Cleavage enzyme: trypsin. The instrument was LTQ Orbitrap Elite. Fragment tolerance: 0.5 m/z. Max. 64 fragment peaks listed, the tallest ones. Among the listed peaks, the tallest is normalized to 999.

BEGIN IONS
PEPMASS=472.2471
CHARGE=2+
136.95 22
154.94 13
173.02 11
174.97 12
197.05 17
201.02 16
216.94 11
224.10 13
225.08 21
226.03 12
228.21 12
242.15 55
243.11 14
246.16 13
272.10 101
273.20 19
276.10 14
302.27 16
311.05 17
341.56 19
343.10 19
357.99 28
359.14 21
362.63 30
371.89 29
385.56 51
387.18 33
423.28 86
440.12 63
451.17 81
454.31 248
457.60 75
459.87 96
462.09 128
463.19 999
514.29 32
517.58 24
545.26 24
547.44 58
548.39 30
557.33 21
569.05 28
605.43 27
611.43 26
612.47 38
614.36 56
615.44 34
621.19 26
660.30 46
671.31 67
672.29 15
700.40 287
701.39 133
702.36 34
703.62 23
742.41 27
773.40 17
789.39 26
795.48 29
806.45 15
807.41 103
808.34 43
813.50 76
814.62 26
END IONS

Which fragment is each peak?
242.15 y2 +SK[Label:13C(6)15N(2)] | 614.36 y6 | 701.39 y7 +S | 702.36 b7 | 789.39 b8 +S | 423.28 y4-NH3 | 463.19 precursor-H2O++

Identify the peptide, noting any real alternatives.
1. EISSSPTSK[Label:13C(6)15N(2)] - 0.90

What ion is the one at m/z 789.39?
Ion b8 is the peak at m/z 789.39: the first 8 residues (EISSSPTS), charge 1+.

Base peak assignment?
The ion observed at m/z 463.19 is precursor-H2O++. It represents the whole peptide after loss of water.

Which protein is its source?
Serine/arginine repetitive matrix protein 2 (SRRM2, Q9UQ35), residues 452 to 460.

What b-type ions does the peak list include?
b7 and b8.